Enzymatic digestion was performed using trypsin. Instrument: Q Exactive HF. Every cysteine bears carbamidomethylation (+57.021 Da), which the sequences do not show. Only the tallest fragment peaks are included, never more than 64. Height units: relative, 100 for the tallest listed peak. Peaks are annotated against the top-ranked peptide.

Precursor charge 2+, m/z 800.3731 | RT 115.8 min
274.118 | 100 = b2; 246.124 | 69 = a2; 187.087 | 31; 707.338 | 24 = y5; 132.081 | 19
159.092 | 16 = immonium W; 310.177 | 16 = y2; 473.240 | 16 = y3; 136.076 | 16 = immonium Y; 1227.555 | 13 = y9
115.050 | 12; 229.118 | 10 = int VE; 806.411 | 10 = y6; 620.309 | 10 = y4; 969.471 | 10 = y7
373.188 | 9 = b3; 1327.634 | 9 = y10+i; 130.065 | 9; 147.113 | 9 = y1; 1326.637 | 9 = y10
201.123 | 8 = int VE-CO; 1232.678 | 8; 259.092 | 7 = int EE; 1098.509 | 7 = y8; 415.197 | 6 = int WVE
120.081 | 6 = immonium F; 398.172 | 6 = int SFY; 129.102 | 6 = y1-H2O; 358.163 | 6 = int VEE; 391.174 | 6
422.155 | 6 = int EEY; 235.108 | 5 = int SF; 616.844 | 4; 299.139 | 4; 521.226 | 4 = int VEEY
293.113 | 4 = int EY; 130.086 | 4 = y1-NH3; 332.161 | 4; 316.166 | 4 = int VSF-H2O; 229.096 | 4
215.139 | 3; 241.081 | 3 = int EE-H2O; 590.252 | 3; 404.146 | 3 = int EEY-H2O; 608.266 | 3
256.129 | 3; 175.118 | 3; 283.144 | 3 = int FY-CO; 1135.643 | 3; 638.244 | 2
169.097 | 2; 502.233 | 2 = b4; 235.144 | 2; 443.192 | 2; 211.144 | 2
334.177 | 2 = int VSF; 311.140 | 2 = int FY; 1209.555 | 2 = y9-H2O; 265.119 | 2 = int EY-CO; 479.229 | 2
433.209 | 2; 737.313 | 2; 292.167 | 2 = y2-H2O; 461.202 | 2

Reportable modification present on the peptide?
Nope.

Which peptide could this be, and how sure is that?
SWVEEYVSFYYK (confidence 0.99)